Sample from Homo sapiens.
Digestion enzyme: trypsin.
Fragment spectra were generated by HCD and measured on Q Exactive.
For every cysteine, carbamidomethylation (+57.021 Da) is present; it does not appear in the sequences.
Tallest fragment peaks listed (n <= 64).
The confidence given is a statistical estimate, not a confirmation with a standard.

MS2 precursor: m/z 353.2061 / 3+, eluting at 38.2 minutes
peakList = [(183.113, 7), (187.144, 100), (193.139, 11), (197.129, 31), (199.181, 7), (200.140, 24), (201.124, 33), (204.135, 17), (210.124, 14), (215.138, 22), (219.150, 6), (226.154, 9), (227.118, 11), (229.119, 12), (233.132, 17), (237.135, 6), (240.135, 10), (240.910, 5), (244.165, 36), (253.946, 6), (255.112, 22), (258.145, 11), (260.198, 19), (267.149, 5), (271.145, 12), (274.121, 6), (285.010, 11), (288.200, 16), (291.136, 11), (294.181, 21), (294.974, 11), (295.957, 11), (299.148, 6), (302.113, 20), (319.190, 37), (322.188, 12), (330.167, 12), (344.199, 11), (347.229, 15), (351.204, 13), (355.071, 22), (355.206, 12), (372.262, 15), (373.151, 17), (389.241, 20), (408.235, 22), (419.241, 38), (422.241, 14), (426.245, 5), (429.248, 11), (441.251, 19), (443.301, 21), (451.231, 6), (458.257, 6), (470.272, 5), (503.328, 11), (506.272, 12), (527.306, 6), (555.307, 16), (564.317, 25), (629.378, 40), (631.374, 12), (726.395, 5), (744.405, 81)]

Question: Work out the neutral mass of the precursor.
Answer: 1056.596 Da, found by subtracting 1.00728 from the m/z and multiplying the difference by 3.

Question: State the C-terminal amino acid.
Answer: K = lysine.

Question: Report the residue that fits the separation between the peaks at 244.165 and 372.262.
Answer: The interval measures 128.097 and matches lysine (K), residue mass 128.095.

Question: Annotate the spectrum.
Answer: 244.17 [y2 +PK] | 372.26 [y3 +K] | 443.30 [y4 +A] | 629.38 [y5 +W] | 744.41 [y6 +D] | 429.25 [y7^2 +L] | 201.12 [b2 +VT] | 226.15 [y2-H2O] | 726.40 [y6-H2O] | 183.11 [b2-H2O] | 330.17 [TLD internal] | 373.15 [DWA internal]

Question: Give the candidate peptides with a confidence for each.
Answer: VTLDWAKPK
Conf.: firm, 99%

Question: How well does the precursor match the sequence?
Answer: The theoretical m/z is 353.2062, which gives an error of -0.3 ppm.

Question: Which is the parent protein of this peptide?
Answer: Nucleolin (NCL, P19338), residues 640 to 648.

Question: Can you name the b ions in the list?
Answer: b2.